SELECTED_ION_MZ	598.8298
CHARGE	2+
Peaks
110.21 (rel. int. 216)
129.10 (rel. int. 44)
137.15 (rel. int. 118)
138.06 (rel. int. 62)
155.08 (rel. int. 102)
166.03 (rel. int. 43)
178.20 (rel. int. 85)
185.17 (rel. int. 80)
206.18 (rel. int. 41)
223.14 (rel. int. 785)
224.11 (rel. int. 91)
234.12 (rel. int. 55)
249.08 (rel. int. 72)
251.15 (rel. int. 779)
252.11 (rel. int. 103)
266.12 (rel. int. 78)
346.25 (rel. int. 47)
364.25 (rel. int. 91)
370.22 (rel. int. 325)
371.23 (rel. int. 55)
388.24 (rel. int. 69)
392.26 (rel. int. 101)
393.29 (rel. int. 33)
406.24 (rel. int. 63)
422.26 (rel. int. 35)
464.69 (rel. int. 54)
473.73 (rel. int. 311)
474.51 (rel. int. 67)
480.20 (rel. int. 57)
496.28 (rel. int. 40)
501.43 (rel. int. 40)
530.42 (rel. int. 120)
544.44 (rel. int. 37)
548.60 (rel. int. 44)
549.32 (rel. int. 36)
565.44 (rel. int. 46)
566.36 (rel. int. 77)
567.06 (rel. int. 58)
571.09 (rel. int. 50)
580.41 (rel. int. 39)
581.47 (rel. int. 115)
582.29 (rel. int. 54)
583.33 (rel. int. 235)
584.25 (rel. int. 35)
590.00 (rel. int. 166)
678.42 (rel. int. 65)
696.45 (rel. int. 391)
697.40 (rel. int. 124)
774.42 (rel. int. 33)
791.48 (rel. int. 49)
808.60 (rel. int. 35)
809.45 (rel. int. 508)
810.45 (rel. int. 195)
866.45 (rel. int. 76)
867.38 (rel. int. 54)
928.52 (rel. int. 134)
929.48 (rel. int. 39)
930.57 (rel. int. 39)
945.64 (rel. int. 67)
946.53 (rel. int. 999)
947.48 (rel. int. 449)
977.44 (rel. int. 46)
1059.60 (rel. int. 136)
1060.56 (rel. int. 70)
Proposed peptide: HLHLISSHSR[Label:13C(6)15N(4)] (firm)
Mods: a heavy SILAC label on R10 | Calculated monoisotopic mass: 1195.6450 Da | Matched intensity: 72% | Bonds covered: 7 of 9 | Protein: Tubulin-specific chaperone D (TBCD, Q9BTW9) | Position in protein: 713-722 | Protein's organism: Homo sapiens | Neutral mass: 1195.645 Da
Assigned peaks: 185.17 -> y1+, 223.14 -> a2+, 251.15 -> b2+, 370.22 -> b3-H2O+, 388.24 -> b3+, 392.26 -> y3-NH3+, 393.29 -> y3-NH3+ isotope, 473.73 -> y8++, 496.28 -> y4+, 501.43 -> b4+, 530.42 -> y9++, 566.36 -> y5-NH3+, 583.33 -> y5+, 584.25 -> y5+ isotope, 590.00 -> precursor-H2O++, 678.42 -> y6-H2O+, 696.45 -> y6+, 697.40 -> y6+ isotope, 791.48 -> y7-H2O+, 809.45 -> y7+, 810.45 -> y7+ isotope, 928.52 -> y8-H2O+, 946.53 -> y8+, 947.48 -> y8+ isotope, 1059.60 -> y9+, 1060.56 -> y9+ isotope

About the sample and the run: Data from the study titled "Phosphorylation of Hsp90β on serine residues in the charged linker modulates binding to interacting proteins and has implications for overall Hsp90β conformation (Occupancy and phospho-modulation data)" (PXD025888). The sample was obtained from Homo sapiens. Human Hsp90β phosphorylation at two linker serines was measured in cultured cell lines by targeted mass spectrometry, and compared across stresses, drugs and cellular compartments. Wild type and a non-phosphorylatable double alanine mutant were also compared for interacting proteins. Analysis was carried out on Orbitrap Fusion. Fragments were measured at unit resolution, so match them within 0.5 m/z.